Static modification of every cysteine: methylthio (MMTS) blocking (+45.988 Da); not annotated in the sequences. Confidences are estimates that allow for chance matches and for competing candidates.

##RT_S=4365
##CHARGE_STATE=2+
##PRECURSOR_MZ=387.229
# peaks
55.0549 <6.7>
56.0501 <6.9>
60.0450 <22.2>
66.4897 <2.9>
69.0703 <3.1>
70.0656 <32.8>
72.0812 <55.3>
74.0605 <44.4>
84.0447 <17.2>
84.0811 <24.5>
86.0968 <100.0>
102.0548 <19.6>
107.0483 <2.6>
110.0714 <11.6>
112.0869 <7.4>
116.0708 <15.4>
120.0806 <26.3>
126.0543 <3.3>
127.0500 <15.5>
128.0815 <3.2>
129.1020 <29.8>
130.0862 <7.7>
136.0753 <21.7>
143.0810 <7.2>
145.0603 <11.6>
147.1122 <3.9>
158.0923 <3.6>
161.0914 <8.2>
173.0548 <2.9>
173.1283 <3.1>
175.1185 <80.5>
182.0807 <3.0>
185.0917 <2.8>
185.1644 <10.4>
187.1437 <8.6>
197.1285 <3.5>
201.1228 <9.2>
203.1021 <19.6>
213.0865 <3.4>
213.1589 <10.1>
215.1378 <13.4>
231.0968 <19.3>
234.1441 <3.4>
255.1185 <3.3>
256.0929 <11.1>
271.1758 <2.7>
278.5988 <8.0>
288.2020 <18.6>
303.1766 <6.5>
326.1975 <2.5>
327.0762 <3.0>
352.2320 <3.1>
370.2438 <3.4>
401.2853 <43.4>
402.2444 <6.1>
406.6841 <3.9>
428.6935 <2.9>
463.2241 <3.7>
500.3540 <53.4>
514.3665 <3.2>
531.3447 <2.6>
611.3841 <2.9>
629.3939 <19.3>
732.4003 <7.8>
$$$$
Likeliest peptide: DGSLLLR
Confidence: 0.90
Competing matches: SLDGLIR, probability 0.10
Another sequence also explains some of the peaks.
Modified residues: none
Calculated monoisotopic mass: 772.4443 Da
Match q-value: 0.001
From protein: GTPase-activating protein BEM3 (BEM3, P32873)
Species: Saccharomyces cerevisiae
Precursor neutral mass: 772.443 Da
Identified fragments, taking the likeliest candidate:
immonium L/I	86.0968
y1	175.1185
y3	401.2853
immonium S	60.0450
y2	288.2020
a2	145.0603
immonium R-17	112.0869
y1-17	158.0923
y4	514.3665
b2	173.0548
y2-17	271.1758

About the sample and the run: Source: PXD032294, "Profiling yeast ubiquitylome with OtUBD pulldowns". The biological material was derived from Saccharomyces cerevisiae. Conditions of this sample: material: whole cell lysate, affinity pulldown eluate; medium: YPD; time: mid-exponential phase. Proteins were digested with trypsin. Instrument: Q Exactive.